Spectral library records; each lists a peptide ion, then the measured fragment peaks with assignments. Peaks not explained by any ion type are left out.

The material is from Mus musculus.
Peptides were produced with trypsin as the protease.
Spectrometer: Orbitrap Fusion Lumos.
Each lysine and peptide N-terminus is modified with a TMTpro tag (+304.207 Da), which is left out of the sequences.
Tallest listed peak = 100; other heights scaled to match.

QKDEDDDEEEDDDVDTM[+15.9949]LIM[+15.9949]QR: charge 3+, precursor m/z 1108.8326
175.118 34 y1
286.150 22 y2-NH3
305.213 24 intact tag
386.214 31 y3-CH4SO
433.271 29 b1
450.213 21 y3
499.298 18 y4-CH4SO
860.462 67 y7-CH4SO
975.487 30 y8-CH4SO
980.600 73 b3
1074.556 40 y9-CH4SO
1189.586 19 y10-CH4SO
1224.668 56 b5
1304.606 22 y11-CH4SO
1339.694 58 b6
1419.642 19 y12-CH4SO
1454.720 100 b7
1583.762 51 b8
1712.802 48 b9
1956.875 33 b11
2071.898 40 b12
2186.925 87 b13
2286.001 17 b14
2401.023 52 b15
Match probability: 99%

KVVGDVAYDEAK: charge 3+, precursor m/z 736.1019
305.213 14 intact tag
451.318 39 y1
522.356 27 y2
633.389 6 y3-H2O
651.398 33 y3
766.423 26 y4
836.582 24 b2
907.656 4 a3
929.488 28 y5
935.650 24 b3
992.672 5 b4
1000.524 21 y6
1099.592 19 y7
1107.699 100 b5
1178.772 5 a6
1206.767 41 b6
1249.810 7 a7
1271.640 16 y9
1277.803 48 b7
1370.709 8 y10
1412.871 5 a8
1440.865 13 b8
1469.778 8 y11
1555.894 29 b9
1684.937 15 b10
Match probability: 99%